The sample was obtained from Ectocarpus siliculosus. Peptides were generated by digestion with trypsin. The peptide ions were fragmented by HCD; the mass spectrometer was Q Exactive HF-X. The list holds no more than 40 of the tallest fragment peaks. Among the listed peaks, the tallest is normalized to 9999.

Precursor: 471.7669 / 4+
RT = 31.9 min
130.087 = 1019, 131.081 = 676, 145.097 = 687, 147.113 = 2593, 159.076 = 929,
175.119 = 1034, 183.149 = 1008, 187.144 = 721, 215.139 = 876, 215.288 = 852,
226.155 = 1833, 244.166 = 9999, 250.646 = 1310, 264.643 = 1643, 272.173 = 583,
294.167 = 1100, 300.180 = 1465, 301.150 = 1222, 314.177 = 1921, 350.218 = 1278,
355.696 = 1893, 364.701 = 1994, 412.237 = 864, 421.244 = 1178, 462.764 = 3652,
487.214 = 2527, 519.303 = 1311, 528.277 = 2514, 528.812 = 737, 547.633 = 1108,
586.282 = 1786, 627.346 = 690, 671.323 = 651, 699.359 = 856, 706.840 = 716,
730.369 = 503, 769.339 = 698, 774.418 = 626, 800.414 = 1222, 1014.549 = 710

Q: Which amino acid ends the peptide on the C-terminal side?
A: K, lysine.

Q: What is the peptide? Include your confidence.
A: HRPHVTLTLVGEKGDPK (confident, 99%)

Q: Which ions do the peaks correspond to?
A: {"130.09": "y(1)-NH3+", "147.11": "y(1)+", "187.14": "int(TL-CO)", "215.14": "int(TL)", "226.16": "y(2)-H2O+", "244.17": "y(2)+", "264.64": "b(4)++", "294.17": "b(2)+", "301.15": "int(KGD)", "314.18": "b(5)++", "355.70": "b(6)-H2O++", "364.70": "b(6)++", "412.24": "b(7)-H2O++", "421.24": "b(7)++", "462.76": "b(8)-H2O++", "519.30": "b(9)-H2O++", "528.28": "b(4)+", "547.63": "b(15)+++", "627.35": "b(5)+", "730.37": "y(7)+"}

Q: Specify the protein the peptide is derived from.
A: PhoD-like phosphatase metallophosphatase domain-containing protein (Esi_0166_0065, D7FMC9), residues 433 to 449.

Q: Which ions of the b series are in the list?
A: b2, b4, b5, b6, b7 and b15.

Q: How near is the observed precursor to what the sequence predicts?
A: The calculated m/z equals 471.7667; accordingly, the error equals +0.4 ppm.